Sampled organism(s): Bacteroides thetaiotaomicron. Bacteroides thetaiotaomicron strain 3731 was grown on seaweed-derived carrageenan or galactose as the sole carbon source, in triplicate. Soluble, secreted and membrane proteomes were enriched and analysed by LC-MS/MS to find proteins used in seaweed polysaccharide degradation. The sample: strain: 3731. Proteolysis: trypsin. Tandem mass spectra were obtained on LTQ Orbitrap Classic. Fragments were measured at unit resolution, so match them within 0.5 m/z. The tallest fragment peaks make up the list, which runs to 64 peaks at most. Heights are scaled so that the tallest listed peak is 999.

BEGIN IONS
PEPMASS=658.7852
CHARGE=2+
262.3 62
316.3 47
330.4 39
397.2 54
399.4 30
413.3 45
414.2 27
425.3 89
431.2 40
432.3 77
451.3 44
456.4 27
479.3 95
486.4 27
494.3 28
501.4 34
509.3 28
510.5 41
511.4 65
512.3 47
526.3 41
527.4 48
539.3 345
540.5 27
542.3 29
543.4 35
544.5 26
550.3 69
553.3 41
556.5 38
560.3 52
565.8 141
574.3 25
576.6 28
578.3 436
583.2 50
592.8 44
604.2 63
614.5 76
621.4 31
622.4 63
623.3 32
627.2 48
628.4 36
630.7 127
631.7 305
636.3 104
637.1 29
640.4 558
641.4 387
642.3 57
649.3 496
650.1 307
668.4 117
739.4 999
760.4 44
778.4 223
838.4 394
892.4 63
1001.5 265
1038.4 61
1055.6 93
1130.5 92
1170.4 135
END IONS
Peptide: GEEYVAENYDK (firm, 99%)
Molecular formula: C57H81N13O23
Calculated mass: 1315.5568 Da
Bonds covered: 10 of 10
Protein: Trigger factor (tig, A0A6I0SFE2)
Precursor neutral mass: 1315.556 Da
Order not fixed by the main ion series: none
Marked peaks: {"y2": 262.3, "y3": 425.3, "y4": 539.3, "y5": 668.4, "y6": 739.4, "y7": 838.4, "y8": 1001.5, "y8²⁺": 501.4, "y9": 1130.5, "y9²⁺": 565.8, "y10²⁺": 630.7, "b3": 316.3, "b4": 479.3, "b5": 578.3, "b6": 649.3, "b7": 778.4, "b8": 892.4, "b9": 1055.6, "b10": 1170.4, "b5-H2O": 560.3, "b7-H2O": 760.4, "b9-NH3": 1038.4, "a4": 451.3, "a5": 550.3, "y4 iso1": 540.5}